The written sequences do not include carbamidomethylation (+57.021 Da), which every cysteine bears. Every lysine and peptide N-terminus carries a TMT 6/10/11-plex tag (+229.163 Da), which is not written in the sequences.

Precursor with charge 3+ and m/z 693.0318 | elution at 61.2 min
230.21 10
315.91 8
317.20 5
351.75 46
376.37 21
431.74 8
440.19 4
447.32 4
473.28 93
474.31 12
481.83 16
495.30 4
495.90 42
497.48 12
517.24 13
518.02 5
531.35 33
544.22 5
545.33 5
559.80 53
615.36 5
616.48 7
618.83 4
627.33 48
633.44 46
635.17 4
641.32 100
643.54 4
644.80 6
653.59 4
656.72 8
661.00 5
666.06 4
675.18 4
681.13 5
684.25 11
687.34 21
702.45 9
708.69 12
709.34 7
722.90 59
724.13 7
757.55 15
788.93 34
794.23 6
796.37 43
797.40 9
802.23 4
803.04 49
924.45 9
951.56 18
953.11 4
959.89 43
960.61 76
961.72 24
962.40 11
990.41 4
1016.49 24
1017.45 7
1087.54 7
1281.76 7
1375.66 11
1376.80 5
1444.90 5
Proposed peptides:
1. KDCQAGYYCPK 0.99
PTMs: only the fixed ones; Chemical formula: C83[13C]12H148N19[15N]3O25S2; Calculated mass: 2076.0741 Da; Precursor error: -0.3 ppm; Explained intensity: 62%; Backbone bonds with an ion: 9 of 10; Protein: Myosin-2 heavy chain (PAPYR_185, A0ABQ8UV24)
Matched peaks: {"641.32": "b7^2", "473.28": "y2", "722.90": "b8^2", "559.80": "b6^2", "803.04": "b9^2", "351.75": "b2^2", "633.44": "y3", "796.37": "y4", "495.90": "b4^2", "531.35": "b5^2", "1016.49": "y6", "376.37": "y1", "687.34": "precursor-18^3", "474.31": "y2 M+1", "1375.66": "y9", "797.40": "y4 M+1", "702.45": "b2", "431.74": "b3^2", "1087.54": "y7", "1017.45": "y6 M+1", "616.48": "y3-17", "1281.76": "b7", "544.22": "y7^2", "615.36": "y3-18", "1444.90": "b8", "317.20": "y3^2", "1376.80": "y9 M+1", "990.41": "b4"}

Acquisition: organism=Paratrimastix pyriformis. Recorded for this sample: material: cells; tmt channels: differential centrifugation subcellular fractions (LOPIT). The enzyme used for digestion was trypsin. Which instrument and fragmentation? Orbitrap Fusion and CID. Expect fragment mass errors of up to 0.5 m/z.